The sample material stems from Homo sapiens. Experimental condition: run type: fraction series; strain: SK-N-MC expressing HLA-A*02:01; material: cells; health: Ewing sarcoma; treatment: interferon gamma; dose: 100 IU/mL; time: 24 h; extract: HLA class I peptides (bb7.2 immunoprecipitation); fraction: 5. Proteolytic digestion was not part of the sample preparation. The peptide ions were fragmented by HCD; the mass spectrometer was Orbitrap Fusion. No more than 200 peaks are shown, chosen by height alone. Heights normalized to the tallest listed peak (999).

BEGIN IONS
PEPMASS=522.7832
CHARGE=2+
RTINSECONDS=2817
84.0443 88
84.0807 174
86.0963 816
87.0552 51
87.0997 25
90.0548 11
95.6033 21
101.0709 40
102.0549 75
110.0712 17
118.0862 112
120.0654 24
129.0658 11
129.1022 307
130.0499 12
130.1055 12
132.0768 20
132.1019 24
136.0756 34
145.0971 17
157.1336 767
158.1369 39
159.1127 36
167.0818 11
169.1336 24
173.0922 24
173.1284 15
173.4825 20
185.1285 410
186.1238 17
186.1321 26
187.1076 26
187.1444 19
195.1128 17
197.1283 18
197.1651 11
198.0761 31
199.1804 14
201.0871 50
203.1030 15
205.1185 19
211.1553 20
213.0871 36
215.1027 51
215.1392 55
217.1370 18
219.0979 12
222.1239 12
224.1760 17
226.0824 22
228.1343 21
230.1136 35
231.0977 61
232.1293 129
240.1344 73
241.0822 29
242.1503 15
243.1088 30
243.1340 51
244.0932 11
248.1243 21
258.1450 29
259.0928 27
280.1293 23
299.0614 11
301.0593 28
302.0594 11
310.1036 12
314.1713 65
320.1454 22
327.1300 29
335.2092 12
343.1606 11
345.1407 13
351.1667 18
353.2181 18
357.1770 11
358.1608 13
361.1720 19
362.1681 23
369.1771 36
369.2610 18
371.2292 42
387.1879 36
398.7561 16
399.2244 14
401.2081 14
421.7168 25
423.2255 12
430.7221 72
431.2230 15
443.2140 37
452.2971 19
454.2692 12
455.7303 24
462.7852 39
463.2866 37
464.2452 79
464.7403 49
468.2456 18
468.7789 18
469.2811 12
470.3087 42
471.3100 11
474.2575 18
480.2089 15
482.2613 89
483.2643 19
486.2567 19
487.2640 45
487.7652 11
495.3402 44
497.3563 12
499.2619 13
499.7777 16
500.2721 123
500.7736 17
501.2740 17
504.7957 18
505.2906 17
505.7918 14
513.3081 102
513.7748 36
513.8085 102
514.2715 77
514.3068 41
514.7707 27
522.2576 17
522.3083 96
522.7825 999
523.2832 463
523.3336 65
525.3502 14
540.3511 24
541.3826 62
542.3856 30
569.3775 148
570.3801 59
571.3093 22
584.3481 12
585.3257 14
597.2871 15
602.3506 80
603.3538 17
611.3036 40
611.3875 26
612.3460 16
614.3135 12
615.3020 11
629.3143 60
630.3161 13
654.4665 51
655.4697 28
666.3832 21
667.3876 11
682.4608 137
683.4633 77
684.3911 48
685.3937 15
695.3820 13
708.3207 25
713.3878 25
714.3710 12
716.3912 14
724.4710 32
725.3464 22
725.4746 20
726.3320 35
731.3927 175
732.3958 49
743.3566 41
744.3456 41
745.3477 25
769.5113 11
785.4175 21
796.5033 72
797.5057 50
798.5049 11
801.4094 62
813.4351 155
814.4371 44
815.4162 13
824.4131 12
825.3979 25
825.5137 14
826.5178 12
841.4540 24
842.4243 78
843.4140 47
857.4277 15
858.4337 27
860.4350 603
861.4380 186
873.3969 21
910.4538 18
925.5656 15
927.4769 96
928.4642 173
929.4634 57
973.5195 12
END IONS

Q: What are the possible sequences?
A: ALEEKLENV
Confidence: 0.99
Other possibilities: none close

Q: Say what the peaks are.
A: precursor^2+ = 522.7825; imm. L/I = 86.0963; a2 = 157.1336; y7 = 860.4350; precursor^2+ isotope = 523.2832; b2 = 185.1285; y7 isotope = 861.4380; y6 = 731.3927; imm. K-17 = 84.0807; b7 = 813.4351; y2 = 232.1293; int. LEEK = 500.2721; y1 = 118.0862; b8 = 927.4769; imm. E-18 = 84.0443; y5 = 602.3506; b8^2+ = 464.2452; y7-18 = 842.4243; precursor-17^2+ = 514.2715; imm. E = 102.0549; int. EK-18 = 240.1344; y7^2+ = 430.7221; b3 = 314.1713; int. EE-28 = 231.0977; int. LE-28 = 215.1392; y2-17 = 215.1027; int. LE = 243.1340; imm. N = 87.0552; y6 isotope = 732.3958; b6 = 684.3911; y7-17 = 843.4140; y8^2+ = 487.2640; b7 isotope = 814.4371; int. EKL = 371.2292; a2 isotope = 158.1369; b4 = 443.2140; int. EEK = 387.1879; precursor-18^2+ = 513.7748; int. EEK-18 = 369.1771; int. EK = 258.1450; int. EE-18 = 241.0822; precursor-17^2+ isotope = 514.7707; int. EE = 259.0928; b2 isotope = 186.1321; imm. L/I isotope = 87.0997; y6-18 = 713.3878; y7-18^2+ = 421.7168; b8-17^2+ = 455.7303; b5 = 571.3093; int. EN-18 = 226.0824; b6-18 = 666.3832; y3 = 361.1720; b8-17 = 910.4538; int. EKL-18 = 353.2181; y4 = 474.2575; y5 isotope = 603.3538; int. LEEK isotope = 501.2740; y7^2+ isotope = 431.2230; b6 isotope = 685.3937; y5-17 = 585.3257; y8 = 973.5195; y6-17 = 714.3710; y8^2+ isotope = 487.7652; b6-18 isotope = 667.3876; int. EN = 244.0932; y3-18 = 343.1606; int. LEN = 357.1770
Probable co-eluting peptide: RVLTVINQT/2 at m/z 522.31, with y1 = 120.0654; y2 = 248.1243; y3 = 362.1681; b3 = 369.2610; b4 = 470.3087; b5 = 569.3775; b6 = 682.4608; b7 = 796.5033